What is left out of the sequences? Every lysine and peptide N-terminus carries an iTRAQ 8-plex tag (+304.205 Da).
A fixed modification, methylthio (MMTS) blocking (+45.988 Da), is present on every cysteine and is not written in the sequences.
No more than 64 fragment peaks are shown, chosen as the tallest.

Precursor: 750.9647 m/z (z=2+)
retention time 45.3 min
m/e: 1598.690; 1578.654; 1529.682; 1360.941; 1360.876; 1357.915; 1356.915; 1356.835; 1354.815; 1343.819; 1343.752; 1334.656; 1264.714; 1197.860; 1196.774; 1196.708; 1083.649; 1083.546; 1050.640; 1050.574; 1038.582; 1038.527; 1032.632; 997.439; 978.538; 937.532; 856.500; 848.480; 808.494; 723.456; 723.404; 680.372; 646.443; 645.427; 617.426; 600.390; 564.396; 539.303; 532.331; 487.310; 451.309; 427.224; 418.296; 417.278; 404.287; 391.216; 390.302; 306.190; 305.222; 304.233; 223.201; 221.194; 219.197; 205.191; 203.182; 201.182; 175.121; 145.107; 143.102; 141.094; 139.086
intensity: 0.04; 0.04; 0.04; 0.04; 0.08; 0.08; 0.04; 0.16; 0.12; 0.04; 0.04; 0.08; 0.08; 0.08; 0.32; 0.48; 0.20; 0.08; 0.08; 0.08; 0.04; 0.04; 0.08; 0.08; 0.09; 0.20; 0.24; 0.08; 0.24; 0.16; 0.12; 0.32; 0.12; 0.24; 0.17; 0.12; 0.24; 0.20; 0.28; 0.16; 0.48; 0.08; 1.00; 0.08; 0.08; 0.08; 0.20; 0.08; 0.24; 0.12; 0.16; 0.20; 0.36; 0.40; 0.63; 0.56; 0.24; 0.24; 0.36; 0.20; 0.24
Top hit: LNLYELK
ID confidence: favoured
Interpreted peaks:
b1	418.296
b2	532.331
y2	564.396
b3	645.427
b4	808.494
y4	856.500
b5	937.532
a1	390.302
y6	1083.649
a3	617.426

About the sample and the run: Organism(s): Homo sapiens. The protease here was trypsin. Analysis was carried out on TripleTOF 5600.